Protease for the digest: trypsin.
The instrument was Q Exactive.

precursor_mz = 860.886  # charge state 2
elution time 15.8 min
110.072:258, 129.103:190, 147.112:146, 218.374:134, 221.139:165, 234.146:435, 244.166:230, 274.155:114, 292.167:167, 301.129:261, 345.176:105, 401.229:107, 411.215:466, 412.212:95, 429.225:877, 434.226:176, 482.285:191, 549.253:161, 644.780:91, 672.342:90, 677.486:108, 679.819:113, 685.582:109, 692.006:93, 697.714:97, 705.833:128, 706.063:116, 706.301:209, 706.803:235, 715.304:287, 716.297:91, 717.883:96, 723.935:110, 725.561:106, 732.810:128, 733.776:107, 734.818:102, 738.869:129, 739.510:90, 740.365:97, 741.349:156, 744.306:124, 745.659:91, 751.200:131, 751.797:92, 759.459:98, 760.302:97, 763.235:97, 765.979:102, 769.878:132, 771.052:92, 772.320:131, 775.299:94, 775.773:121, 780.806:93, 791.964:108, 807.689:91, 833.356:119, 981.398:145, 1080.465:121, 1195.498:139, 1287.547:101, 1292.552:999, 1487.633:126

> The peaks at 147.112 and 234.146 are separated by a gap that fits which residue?
The residue mass of serine (S) is 87.032, which matches the gap of 87.034.

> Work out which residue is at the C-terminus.
Lysine (K).

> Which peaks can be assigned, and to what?
y1	147.112
y2	234.146
y4	434.226
y5	549.253
y9	981.398
y10	1080.465
y11	1195.498
y12	1292.552
y13^2	715.304
b2	292.167
b3	429.225
b6	740.365
b11	1287.547
b13	1487.633
b13^2	744.306
y1-18	129.103
y3-18	345.176
y7-18	775.299
y13-18^2	706.301
y13-17^2	706.803
b2-18	274.155
b3-18	411.215
a3	401.229
internal-YH	301.129
imm H	110.072

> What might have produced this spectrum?
KYHPDVSTEDDAESK, very high

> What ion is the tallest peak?
m/z 1292.552 = y12; the last 12 residues (PDVSTEDDAESK), charge 1+.

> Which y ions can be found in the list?
y1, y2, y4, y5, y9, y10, y11, y12 and y13.

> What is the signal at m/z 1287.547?
What appears at m/z 1287.547 is b11, namely the first 11 residues (KYHPDVSTEDD), charge 1+.